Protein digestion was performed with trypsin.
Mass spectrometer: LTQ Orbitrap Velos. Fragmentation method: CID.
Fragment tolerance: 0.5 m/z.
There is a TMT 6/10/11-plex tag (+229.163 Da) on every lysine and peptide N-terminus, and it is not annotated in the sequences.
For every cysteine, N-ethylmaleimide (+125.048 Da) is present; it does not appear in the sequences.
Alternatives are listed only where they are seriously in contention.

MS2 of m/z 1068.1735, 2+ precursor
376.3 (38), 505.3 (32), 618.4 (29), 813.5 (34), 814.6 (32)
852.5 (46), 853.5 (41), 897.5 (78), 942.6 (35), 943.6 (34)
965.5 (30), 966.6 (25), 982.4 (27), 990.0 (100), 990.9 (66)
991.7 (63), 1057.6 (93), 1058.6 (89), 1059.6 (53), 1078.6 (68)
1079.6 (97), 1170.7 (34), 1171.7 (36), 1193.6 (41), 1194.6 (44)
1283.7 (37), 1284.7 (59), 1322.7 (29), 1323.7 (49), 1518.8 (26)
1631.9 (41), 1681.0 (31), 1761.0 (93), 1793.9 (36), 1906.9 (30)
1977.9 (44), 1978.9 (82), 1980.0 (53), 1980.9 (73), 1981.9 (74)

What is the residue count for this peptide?
12 amino acid residues.

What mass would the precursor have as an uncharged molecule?
From (m/z − 1.00728) × 2 we get 2134.332 Da.

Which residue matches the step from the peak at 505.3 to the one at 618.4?
Subtraction gives 113.1, which matches the residue mass of leucine or isoleucine (L/I) (113.1).

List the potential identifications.
ILKEDILSFLEK [0.99]

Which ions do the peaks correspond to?
- b5, 1057.6
- y11²⁺, 897.5
- y7, 1078.6
- y5, 852.5
- y8, 1193.6
- y1, 376.3
- b7, 1283.7
- b4, 942.6
- b6, 1170.7
- b3, 813.5
- y2, 505.3
- y6, 965.5
- y9, 1322.7
- y3, 618.4

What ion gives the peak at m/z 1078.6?
The signal at m/z 1078.6 is annotated y7: the last 7 residues (ILSFLEK), charge 1+.